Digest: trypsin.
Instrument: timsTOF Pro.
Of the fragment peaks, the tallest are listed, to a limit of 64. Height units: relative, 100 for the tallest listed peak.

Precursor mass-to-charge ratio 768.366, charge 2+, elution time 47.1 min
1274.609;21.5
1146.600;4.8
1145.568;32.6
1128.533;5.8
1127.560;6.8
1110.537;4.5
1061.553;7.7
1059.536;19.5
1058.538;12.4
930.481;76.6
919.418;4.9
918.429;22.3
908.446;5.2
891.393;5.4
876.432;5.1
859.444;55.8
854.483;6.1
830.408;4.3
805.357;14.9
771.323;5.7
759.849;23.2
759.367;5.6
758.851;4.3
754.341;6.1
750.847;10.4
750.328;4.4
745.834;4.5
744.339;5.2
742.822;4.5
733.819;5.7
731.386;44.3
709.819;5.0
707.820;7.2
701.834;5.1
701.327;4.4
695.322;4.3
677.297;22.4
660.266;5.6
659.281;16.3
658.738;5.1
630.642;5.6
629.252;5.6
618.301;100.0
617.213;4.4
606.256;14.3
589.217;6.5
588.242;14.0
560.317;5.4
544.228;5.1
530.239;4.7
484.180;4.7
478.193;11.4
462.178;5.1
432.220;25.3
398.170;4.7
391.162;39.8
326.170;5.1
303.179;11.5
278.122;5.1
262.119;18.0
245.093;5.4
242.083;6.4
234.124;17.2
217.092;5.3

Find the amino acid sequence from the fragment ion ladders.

The precursor m/z of 768.366 at charge 2+ translates to a neutral mass of 1534.717 Da.

The y ladder begins at 19.018 (water plus a proton) and is read from the C-terminus:
y2 303.179: +284.161 = tentatively Q + R, order unknown
y3 432.220: +129.041 = E
y4 618.301: +186.081 = W
y5 731.386: +113.085 = L/I
y6 859.444: +128.058 = Q
y7 930.481: +71.037 = A
y8 1058.538: +128.057 = Q
y9 1145.568: +87.030 = S
y10 1274.609: +129.041 = E
Subtracting the last y ion from MH+: 261.12 = tentatively F + N, order unknown

b series, read from the N-terminus, beginning at a proton (1.007):
b2 262.119: +261.112 = tentatively F + N, order unknown
b3 391.162: +129.043 = E
b4 478.193: +87.031 = S
b5 606.256: +128.063 = Q
b6 677.297: +71.041 = A
b7 805.357: +128.060 = Q
b8 918.429: +113.072 = L/I

From these steps alone: (261.112 Da)ESQAQLWE(284.161 Da). L = Leu or Ile.

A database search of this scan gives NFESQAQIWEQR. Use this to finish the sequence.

261.112 = NF (calculated 261.111)
284.161 = QR (calculated 284.160)
Its calculated mass is 1534.716 Da, and the precursor gives 1534.717.

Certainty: secure
Explained peaks: 234.12 is a2; 245.09 is b2-NH3; 262.12 is b2; 303.18 is y2; 391.16 is b3; 432.22 is y3; 478.19 is b4; 588.24 is b5-H2O; 589.22 is b5-NH3; 606.26 is b5; 618.30 is y4; 659.28 is b6-H2O; 660.27 is b6-NH3; 677.30 is b6; 731.39 is y5; 759.37 is precursor-H2O^2; 759.85 is precursor-NH3^2; 805.36 is b7; 859.44 is y6; 918.43 is b8; 930.48 is y7; 1058.54 is y8; 1127.56 is y9-H2O; 1128.53 is y9-NH3; 1145.57 is y9; 1274.61 is y10